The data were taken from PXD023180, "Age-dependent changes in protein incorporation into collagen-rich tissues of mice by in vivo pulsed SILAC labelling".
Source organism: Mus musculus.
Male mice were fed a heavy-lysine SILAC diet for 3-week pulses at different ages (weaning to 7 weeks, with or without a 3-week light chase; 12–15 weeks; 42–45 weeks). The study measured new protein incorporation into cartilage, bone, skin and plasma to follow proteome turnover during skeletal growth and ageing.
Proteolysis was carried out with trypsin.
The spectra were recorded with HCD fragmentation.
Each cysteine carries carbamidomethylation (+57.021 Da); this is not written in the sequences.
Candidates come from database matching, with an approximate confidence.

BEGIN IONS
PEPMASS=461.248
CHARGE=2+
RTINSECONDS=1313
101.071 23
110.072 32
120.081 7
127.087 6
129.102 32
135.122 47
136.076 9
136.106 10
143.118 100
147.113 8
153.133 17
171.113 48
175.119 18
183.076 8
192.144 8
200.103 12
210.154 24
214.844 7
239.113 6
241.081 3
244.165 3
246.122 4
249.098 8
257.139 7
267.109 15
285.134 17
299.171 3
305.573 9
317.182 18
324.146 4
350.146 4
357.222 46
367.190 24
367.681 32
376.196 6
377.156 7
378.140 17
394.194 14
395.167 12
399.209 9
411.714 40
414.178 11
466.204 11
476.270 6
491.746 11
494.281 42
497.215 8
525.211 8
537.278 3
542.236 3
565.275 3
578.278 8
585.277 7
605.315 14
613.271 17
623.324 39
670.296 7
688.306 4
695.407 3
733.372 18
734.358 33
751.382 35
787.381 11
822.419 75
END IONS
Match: VAQEHFGK(+6) (prob. 0.99)
Formula: C35[13C]6H62N12O12 | Matched intensity: 77% | Cleavages seen: 7 of 7 | Residues the ladder does not order: none
Annotation:
mz,ion
143.118,a2
822.419,y7
171.113,b2
135.122,y1-H2O
357.222,y3
494.281,y4
411.714,y7(2+)
623.324,y5
751.382,y6
734.358,y6-NH3
110.072,H immonium
367.681,y6-NH3(2+)
367.190,y6-H2O(2+)
210.154,y2
101.071,Q immonium
733.372,y6-H2O
153.133,y1
285.134,internal HF
267.109,internal EH
605.315,y5-H2O
395.167,internal QEH
200.103,internal AQ
414.178,internal EHF
466.204,internal AQEH
136.106,y1-NH3
249.098,internal EH-H2O
192.144,y2-H2O
120.081,F immonium
377.156,internal QEH-H2O
257.139,internal HF-CO
476.270,y4-H2O
376.196,y6(2+)
239.113,internal EH-CO
299.171,b3
542.236,internal QEHF
537.278,a5
565.275,b5